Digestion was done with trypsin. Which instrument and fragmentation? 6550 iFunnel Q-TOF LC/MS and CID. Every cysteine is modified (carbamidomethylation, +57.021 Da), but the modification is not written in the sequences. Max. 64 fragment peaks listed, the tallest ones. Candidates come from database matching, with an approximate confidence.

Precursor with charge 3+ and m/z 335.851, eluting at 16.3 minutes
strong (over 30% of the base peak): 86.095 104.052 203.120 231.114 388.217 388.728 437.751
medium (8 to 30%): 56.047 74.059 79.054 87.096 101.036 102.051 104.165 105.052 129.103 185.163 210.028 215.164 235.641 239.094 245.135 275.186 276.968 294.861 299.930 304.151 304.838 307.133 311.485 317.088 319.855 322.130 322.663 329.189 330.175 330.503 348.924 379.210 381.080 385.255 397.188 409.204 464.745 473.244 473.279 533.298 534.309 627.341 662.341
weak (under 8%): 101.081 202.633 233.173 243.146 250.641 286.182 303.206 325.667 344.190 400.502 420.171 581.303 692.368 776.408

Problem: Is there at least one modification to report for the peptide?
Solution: Negative.

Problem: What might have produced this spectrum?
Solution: MVIEETKR [very strong, 98%]

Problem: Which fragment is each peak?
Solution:
* 74.059 = immonium T
* 86.095 = immonium L/I
* 104.052 = immonium M
* 202.633 = y3++
* 203.120 = a2+
* 231.114 = b2+
* 286.182 = y2-NH3+
* 330.175 = precursor-NH3+++
* 379.210 = y6-H2O++
* 388.217 = y6++
* 437.751 = y7++
* 473.244 = b4+
* 533.298 = y4+
* 662.341 = y5+